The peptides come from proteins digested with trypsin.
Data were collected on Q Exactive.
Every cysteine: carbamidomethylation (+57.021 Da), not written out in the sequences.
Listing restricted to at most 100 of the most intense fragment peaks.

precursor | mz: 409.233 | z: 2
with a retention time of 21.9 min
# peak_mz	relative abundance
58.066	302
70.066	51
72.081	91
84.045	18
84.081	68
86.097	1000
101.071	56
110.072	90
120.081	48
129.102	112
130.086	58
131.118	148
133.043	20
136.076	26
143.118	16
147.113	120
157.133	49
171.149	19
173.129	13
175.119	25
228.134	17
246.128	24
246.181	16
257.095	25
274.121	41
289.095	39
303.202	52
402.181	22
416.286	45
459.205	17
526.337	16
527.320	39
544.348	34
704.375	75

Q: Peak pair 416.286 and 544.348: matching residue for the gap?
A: Peak-to-peak difference 128.062; matches glutamine (Q), residue mass 128.059.

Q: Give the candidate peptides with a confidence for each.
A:
1) LCQIGVK (prob. 99%)

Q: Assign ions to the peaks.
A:
ion	m/z
V immonium	72.081
Q-17 immonium	84.045
K-17 immonium	84.081
L/I immonium	86.097
Q immonium	101.071
y1-18	129.102
y1-17	130.086
C(cam) immonium	133.043
y1	147.113
a2	246.128
y2	246.181
b2	274.121
internal CQ	289.095
y3	303.202
b3	402.181
y4	416.286
internal CQIG	459.205
y5-17	527.320
y5	544.348
y6	704.375

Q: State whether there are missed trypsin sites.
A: No missed sites.

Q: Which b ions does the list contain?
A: b2 and b3.

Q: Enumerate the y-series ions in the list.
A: y1, y2, y3, y4, y5 and y6.

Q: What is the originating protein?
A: Protein-glutamate methylesterase/protein-glutamine glutaminase (cheB, Q8XCF9), residues 206 to 212.